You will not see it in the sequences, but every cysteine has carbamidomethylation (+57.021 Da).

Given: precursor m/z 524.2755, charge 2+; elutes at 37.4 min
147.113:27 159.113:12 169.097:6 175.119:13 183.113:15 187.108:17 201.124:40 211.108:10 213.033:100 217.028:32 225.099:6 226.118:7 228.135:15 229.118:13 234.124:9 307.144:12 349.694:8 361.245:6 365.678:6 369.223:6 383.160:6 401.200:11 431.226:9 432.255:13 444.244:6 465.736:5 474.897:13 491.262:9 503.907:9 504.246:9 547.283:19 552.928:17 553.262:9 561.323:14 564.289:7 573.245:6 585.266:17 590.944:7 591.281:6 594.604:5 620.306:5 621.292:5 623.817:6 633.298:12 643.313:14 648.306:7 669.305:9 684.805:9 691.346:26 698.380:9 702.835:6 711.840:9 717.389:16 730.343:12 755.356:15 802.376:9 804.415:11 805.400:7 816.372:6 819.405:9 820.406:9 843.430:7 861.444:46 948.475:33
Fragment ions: 175.12 y1, 432.26 y4, 547.28 y5, 717.39 y7, 804.42 y8, 861.44 y9, 431.23 y9^2, 948.48 y10, 187.11 b2, 843.43 y9-H2O, 465.74 y10-H2O^2, 169.10 b2-H2O, 226.12 b3-H2O, 159.11 a2
Peptide call: VSGSGLDSLGR
Confidence in the match: almost certain, 99%
PTMs: none
Molecular formula: C42H74N14O17
Calculated mass: 1046.5356 Da
Error: +0.8 ppm
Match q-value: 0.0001
Species: Bos taurus
Probably mixed in: DLQAEALCK, 2+, precursor 524.26. Ions: 147.11 y1, 229.12 b2, 307.14 y2, 491.26 y4, 620.31 y5, 691.35 y6, 819.41 y7

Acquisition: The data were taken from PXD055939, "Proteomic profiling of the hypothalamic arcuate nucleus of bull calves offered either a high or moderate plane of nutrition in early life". The material is from Bos taurus. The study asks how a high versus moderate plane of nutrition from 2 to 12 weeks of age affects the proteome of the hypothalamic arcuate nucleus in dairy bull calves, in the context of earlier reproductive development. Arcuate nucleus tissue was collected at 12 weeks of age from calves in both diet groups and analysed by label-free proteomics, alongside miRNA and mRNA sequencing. Sample details: material: hypothalamic arcuate nucleus. The protease used was trypsin. Instrument and fragmentation method: Q Exactive HF, HCD.